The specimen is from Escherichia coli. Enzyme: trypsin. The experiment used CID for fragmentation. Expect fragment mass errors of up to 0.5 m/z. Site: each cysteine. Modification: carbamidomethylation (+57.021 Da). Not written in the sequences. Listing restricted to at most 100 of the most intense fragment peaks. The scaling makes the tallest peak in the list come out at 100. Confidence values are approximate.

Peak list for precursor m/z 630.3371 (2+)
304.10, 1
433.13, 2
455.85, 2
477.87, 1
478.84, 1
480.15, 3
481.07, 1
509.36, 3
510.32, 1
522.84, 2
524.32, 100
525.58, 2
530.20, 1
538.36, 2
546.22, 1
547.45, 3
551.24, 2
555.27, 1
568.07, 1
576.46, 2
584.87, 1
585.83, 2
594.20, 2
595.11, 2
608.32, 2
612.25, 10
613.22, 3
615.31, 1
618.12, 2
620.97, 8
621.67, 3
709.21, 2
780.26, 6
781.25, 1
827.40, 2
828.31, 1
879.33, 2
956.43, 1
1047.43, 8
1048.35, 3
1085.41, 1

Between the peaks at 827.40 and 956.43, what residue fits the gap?
Gap of 129.03 observed, consistent with residue mass 129.04 for glutamate (E).

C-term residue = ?
Arginine, R.

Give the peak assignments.
mz,ion
304.10,y2 +ER
433.13,y3 +E
546.22,y4 +L
709.21,y5 +M(+31.99)
780.26,y6 +A
879.33,y7 +V
1047.43,y9 +PA
524.32,y9^2+
480.15,b5
551.24,b6 +A
827.40,b8 +M(+31.99)L
956.43,b9 +E
481.07,b5 iso1
781.25,y6 iso1
828.31,b8 iso1
1048.35,y9 iso1

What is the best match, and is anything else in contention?
VLPAVAM(+31.99)LEER
Confidence: 0.90

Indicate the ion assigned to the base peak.
Identity of m/z 524.32: y9^2+ - the last 9 residues (PAVAMLEER), charge 2+.

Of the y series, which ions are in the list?
y2, y3, y4, y5, y6, y7 and y9.

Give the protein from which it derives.
Phosphoglycerate kinase (pgk, Q8XD03), residues 374 to 384.